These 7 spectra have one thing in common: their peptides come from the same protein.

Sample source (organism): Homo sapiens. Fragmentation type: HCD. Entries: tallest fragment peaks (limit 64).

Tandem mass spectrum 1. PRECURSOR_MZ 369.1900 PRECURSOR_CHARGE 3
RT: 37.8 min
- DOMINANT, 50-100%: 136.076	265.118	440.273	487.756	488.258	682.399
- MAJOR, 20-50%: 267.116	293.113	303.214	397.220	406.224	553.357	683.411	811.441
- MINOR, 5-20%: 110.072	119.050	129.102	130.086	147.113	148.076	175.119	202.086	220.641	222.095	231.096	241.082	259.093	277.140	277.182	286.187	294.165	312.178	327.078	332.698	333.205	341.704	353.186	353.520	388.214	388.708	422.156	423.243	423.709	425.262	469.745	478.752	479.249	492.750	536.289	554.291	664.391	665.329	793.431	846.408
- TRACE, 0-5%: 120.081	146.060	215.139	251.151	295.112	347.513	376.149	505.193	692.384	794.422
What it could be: {"MYEEIHRK": "90%"}
Ions assigned:
110.072,imm H
129.102,y1-H2O
130.086,y1-NH3
136.076,imm Y
147.113,y1
220.641,y3++
231.096,int EE-CO
241.082,int EE-H2O
251.151,int IH
259.093,int EE
265.118,int YE-CO
267.116,a2
277.182,y4++
286.187,y2-NH3
293.113,int YE
294.165,int HR
295.112,b2
303.214,y2
332.698,y5-H2O++
341.704,y5++
397.220,y6-H2O++
406.224,y6++
422.156,int YEE
423.243,y3-NH3
440.273,y3
478.752,y7-H2O++
487.756,y7++
488.258,y7++ M+1
553.357,y4
664.391,y5-H2O
682.399,y5
793.431,y6-H2O
794.422,y6-NH3
811.441,y6

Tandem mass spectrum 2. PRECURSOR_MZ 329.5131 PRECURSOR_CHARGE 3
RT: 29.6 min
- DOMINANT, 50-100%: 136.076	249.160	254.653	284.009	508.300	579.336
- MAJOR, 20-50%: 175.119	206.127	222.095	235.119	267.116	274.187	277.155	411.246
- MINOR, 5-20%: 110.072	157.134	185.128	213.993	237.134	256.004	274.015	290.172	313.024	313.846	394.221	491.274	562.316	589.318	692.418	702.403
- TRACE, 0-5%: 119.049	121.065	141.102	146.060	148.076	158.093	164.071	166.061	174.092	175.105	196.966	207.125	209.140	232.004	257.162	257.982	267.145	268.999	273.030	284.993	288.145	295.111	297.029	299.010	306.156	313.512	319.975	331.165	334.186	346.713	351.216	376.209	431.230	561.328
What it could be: {"MYLAPHVR": "99%"}
Ions assigned:
110.072,imm H
136.076,imm Y
157.134,int LA-CO
158.093,y1-NH3
175.119,y1
185.128,int LA
206.127,y3++
207.125,int PH-CO
209.140,int HV-CO
235.119,int PH
237.134,int HV
249.160,int YL-CO
254.653,y4++
257.162,y2-NH3
267.116,a2
274.187,y2
277.155,int YL
290.172,y5++
295.111,b2
306.156,int APH
334.186,int PHV
346.713,y6++
394.221,y3-NH3
411.246,y3
491.274,y4-NH3
508.300,y4
579.336,y5
692.418,y6

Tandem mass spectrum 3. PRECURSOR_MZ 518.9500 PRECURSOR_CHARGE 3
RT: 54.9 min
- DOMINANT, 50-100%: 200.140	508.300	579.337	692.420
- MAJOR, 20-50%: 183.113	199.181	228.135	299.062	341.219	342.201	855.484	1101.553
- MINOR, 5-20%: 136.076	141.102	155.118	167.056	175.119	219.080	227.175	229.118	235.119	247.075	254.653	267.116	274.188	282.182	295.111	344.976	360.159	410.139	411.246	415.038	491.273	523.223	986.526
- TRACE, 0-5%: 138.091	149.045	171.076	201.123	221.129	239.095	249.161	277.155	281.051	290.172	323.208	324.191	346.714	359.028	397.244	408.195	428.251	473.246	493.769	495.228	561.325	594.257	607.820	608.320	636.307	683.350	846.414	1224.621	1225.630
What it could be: {"NLLLDMYLAPHVR": "90%"}
Ions assigned:
136.076,imm Y
175.119,y1
199.181,int LL-CO
200.140,a2
201.123,int LD-CO
219.080,int DM-CO
227.175,int LL
228.135,b2
229.118,int LD
235.119,int PH
247.075,int DM
249.161,int YL-CO
254.653,y4++
267.116,int MY-CO
274.188,y2
277.155,int YL
282.182,int LAP
290.172,y5++
295.111,int MY
323.208,b3-H2O
324.191,b3-NH3
341.219,b3
342.201,int LLD
346.714,y6++
360.159,int LDM
408.195,int MYL
410.139,int DMY
411.246,y3
428.251,y7++
473.246,int LLDM
491.273,y4-NH3
493.769,y8++
508.300,y4
523.223,int LDMY
579.337,y5
607.820,y10++
608.320,y10++ M+1
683.350,b6-NH3
692.420,y6
846.414,b7-NH3
855.484,y7
986.526,y8
1101.553,y9

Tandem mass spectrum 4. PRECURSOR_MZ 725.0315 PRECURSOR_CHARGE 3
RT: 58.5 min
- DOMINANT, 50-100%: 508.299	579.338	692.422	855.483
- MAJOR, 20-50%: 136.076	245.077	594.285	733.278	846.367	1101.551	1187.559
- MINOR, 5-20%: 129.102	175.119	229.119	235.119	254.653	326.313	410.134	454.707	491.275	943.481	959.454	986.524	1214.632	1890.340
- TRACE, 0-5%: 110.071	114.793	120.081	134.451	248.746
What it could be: {"DEMKDNLLLDMYLAPHVR": "99%"}
Ions assigned:
110.071,imm H
136.076,imm Y
175.119,y1
229.119,int LD
235.119,int PH
245.077,b2
254.653,y4++
491.275,y4-NH3
508.299,y4
579.338,y5
594.285,b10++
692.422,y6
733.278,b6
846.367,b7
855.483,y7
959.454,b8
986.524,y8
1101.551,y9
1187.559,b10
1214.632,y10

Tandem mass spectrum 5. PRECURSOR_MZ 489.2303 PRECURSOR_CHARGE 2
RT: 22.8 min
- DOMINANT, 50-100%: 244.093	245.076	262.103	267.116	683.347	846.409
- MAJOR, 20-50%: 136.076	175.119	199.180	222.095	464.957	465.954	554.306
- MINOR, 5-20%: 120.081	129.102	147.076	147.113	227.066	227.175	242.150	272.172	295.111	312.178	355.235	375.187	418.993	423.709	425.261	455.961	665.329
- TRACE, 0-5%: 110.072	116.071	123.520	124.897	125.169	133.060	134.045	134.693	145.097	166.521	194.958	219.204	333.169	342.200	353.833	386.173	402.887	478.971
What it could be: {"MYEEIHR": "99%"}
Ions assigned:
110.072,imm H
136.076,imm Y
175.119,y1
267.116,a2
295.111,b2
312.178,y2
333.169,y5-H2O++
423.709,y6++
425.261,y3
554.306,y4
683.347,y5
846.409,y6

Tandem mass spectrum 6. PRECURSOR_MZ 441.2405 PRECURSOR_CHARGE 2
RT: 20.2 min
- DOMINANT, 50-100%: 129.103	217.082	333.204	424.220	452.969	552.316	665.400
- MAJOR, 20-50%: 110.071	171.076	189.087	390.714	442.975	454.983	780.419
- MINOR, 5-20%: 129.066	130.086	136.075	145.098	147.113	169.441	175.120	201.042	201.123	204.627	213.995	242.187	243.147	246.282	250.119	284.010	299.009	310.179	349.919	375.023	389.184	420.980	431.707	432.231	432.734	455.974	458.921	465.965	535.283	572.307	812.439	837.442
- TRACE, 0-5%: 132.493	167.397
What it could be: {"TDLKNYK": "99%"}
Ions assigned:
129.103,y1-H2O
130.086,y1-NH3
136.075,imm Y
147.113,y1
189.087,a2
217.082,b2
242.187,int LK
243.147,int KN
310.179,y2
333.204,y5++
390.714,y6++
424.220,y3
432.231,prec-H2O++
432.734,prec-NH3++
535.283,y4-NH3
552.316,y4
572.307,b5
665.400,y5
780.419,y6

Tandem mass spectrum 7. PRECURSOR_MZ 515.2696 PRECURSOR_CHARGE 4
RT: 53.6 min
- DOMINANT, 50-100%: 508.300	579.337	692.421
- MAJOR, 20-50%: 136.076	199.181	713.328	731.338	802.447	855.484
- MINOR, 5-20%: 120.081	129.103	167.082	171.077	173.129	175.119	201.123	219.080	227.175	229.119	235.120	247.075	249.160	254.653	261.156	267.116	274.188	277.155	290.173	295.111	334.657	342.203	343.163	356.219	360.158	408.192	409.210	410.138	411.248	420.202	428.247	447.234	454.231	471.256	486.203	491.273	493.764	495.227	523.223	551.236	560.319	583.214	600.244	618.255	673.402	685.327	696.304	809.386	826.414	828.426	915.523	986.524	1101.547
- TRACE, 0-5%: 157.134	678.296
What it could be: {"EMKDNLLLDMYLAPHVR": "99%"}
Ions assigned:
136.076,imm Y
175.119,y1
199.181,int LL-CO
201.123,int LD-CO
219.080,int DM-CO
227.175,int LL
229.119,int LD
235.120,int PH
247.075,int DM
249.160,int YL-CO
254.653,y4++
267.116,int MY-CO
274.188,y2
277.155,int YL
290.173,y5++
295.111,int MY
342.203,int LLD
343.163,int DNL
360.158,int LDM
408.192,int MYL
410.138,int DMY
411.248,y3
428.247,y7++
471.256,int KDNL
486.203,b4-H2O
491.273,y4-NH3
493.764,y8++
508.300,y4
523.223,int LDMY
579.337,y5
600.244,b5-H2O
618.255,b5
692.421,y6
713.328,b6-H2O
731.338,b6
826.414,b7-H2O
855.484,y7
986.524,y8
1101.547,y9

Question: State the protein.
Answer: COP9 signalosome complex subunit 1 (GPS1, Q13098).

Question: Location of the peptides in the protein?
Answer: MYEEIHR (90-96), MYEEIHRK (90-97), TDLKNYK (147-153), DEMKDNLLLDMYLAPHVR (346-363), EMKDNLLLDMYLAPHVR (347-363), NLLLDMYLAPHVR (351-363), MYLAPHVR (356-363).

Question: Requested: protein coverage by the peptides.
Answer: 33/491 residues (7%).